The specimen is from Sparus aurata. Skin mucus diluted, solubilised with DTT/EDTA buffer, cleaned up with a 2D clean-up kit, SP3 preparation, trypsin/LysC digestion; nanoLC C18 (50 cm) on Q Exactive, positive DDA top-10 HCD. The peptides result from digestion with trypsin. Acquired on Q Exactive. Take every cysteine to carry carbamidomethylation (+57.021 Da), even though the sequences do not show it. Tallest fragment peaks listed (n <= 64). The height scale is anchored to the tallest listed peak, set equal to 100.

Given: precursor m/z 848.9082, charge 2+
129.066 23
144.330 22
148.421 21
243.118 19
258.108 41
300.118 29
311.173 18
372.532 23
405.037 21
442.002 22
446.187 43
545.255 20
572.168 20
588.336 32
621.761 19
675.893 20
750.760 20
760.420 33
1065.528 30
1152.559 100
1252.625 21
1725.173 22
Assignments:
- 258.11: internal EQ
- 300.12: b3-18
- 446.19: b4
- 545.26: b5
- 588.34: y5
- 760.42: y7
- 1065.53: y10
- 1152.56: y11
Candidate: TSEQVSSSMTALQAEK (highly likely)
PTMs: none; Chemical formula: C68H117N19O29S; Monoisotopic mass: 1695.7985 Da; Matched intensity: 53%; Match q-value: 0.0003; Species: Sparus aurata